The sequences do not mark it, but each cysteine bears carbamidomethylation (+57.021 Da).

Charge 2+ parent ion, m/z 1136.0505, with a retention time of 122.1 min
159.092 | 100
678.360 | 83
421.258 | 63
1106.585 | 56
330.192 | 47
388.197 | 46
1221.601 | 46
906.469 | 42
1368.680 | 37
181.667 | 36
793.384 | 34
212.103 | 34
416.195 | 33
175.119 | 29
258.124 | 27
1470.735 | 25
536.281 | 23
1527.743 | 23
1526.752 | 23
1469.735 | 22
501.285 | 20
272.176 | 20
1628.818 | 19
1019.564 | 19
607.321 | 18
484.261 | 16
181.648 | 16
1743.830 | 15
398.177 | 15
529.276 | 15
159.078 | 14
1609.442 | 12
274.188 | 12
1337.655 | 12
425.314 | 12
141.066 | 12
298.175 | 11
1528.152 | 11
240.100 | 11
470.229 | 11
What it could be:
1. GTAWLDTGTFDSLLDAADFVR (confident)
PTMs: none; Formula: C102H151N25O34; Error: +0.4 ppm; Backbone bonds with an ion: 17 of 20; Protein match: Glucose-1-phosphate thymidylyltransferase (rmlA, P9WH13); Protein positions: 217-237; Taxon: Mycobacterium tuberculosis; Residues whose order the peaks leave open: G1-T2, A3-W4, D6-T7
Assigned peaks:
mz,ion
141.066,b2-18
159.078,b2
159.092,immonium W
175.119,y1
212.103,b3-18
258.124,internal AW
274.188,y2
388.197,a4
416.195,b4
421.258,y3
501.285,a5
529.276,b5
536.281,y4
607.321,y5
678.360,y6
793.384,y7
906.469,y8
1019.564,y9
1106.585,y10
1221.601,y11
1368.680,y12
1469.735,y13
1470.735,y13+i
1526.752,y14
1527.743,y14+i

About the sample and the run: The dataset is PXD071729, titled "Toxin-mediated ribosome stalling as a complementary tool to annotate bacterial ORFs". Biological source: Mycobacterium tuberculosis H37Rv. For digestion, trypsin was used. Tandem mass spectra were obtained on Orbitrap Eclipse.